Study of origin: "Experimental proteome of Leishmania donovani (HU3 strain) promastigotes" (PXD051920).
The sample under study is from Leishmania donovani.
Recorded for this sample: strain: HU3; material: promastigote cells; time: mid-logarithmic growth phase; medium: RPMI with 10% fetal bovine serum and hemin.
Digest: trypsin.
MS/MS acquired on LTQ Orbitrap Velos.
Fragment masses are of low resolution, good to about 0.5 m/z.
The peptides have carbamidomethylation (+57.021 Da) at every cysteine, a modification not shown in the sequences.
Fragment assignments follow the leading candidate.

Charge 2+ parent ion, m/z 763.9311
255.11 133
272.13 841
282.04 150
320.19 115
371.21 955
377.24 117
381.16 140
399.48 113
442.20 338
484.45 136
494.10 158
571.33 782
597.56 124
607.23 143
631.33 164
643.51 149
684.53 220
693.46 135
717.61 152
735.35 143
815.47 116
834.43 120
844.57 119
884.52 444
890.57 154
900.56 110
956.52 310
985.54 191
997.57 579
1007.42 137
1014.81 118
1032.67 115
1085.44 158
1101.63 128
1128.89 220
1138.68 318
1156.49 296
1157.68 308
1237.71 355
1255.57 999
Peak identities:
y2-17 255.11
y2 272.13
y3 371.21
y4 442.20
y5 571.33
b6 643.51
y6 684.53
a8 815.47
y8 884.52
b9 956.52
y9 997.57
b10 1085.44
b11-18 1138.68
b11 1156.49
b12-18 1237.71
b12 1255.57
Proposed peptides:
#1 ELSTVLEALEAVPR (prob. 0.99)
Calculated mass: 1525.8352 Da | Mass error: +8.2 ppm | Bonds covered: 7 of 13 | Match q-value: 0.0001 | Residues whose order the peaks leave open: E1-V5, E7-A8, P13-R14